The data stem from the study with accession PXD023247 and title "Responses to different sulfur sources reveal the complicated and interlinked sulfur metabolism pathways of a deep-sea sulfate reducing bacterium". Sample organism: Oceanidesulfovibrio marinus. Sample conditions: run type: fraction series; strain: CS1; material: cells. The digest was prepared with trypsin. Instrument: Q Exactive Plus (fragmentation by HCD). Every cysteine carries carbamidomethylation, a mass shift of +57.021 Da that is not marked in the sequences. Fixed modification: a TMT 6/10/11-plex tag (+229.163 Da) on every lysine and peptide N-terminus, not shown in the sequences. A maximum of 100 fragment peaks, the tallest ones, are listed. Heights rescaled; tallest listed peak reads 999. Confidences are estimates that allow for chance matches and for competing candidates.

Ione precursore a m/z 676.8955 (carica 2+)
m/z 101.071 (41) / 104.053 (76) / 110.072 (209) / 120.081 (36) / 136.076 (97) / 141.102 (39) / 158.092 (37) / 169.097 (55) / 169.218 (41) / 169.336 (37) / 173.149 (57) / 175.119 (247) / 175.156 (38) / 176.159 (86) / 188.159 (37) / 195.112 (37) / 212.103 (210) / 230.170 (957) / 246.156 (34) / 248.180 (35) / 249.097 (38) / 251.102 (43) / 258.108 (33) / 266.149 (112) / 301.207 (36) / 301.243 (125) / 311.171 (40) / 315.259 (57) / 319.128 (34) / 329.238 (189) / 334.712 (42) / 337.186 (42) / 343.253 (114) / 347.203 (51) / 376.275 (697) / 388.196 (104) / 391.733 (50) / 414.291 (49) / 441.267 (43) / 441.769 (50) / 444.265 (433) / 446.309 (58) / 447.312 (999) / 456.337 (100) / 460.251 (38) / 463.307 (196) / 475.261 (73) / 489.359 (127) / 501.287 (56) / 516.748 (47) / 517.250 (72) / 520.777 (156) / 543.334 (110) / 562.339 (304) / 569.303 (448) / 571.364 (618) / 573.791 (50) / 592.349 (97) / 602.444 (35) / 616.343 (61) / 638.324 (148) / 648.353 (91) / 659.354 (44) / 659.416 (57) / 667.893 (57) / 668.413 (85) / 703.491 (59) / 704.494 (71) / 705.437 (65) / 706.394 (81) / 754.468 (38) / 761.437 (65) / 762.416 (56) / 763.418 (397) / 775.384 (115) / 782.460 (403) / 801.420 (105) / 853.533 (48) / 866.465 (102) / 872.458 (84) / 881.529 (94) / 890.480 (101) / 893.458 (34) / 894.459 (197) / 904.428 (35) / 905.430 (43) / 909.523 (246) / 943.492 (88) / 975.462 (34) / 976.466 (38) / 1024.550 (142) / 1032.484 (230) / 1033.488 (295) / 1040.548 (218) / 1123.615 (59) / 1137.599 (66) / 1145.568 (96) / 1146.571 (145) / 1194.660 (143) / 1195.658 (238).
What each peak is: cleaved tag (230.170), y1 (376.275), b2 (444.265), y6 (909.523), y2 (463.307), b1 (329.238), y7 (1024.550), a1 (301.243), b6 (890.480), y3 (592.349), b4 (648.353), y4 (705.437), b5 (761.437), precursor-H2O++ (667.893), b3 (501.287), immonium F (120.081)
Match: VN[Deamidated]GFLESK, 99%
Matched intensity: 27%
Bond coverage: 7 of 7
Neutral mass: 1351.776 Da
Order not shown by the fragments: none